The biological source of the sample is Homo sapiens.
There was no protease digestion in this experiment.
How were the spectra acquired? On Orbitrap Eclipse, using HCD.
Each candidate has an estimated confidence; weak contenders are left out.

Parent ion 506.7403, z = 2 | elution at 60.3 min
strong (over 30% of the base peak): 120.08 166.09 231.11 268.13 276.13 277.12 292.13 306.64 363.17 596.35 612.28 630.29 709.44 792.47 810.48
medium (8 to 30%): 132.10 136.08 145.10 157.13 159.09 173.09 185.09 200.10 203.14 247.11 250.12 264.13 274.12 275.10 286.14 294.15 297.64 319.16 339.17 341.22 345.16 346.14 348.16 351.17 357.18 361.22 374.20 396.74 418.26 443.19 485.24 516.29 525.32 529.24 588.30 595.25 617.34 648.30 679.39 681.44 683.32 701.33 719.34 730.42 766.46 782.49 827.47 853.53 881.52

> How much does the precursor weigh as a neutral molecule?
1011.466 Da, where the mass equals 2 times (m/z − 1.00728).

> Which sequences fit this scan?
* QYAPSTAQF	99%

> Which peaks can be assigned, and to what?
immonium F 120.08
immonium Y 136.08
y_1 166.09
a_2 264.13
int(PST-H2O) 268.13
b_2-H2O 274.12
b_2-NH3 275.10
y_2-H2O 276.13
y_2-NH3 277.12
int(PST) 286.14
b_2 292.13
y_2 294.15
b_3-H2O 345.16
b_3-NH3 346.14
y_3-NH3 348.16
int(APST) 357.18
b_3 363.17
b_4-NH3 443.19
int(PSTAQ) 485.24
b_5-H2O 529.24
b_6-H2O 630.29
b_6 648.30
b_7-H2O 701.33
b_7 719.34

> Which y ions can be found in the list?
y1 and y2.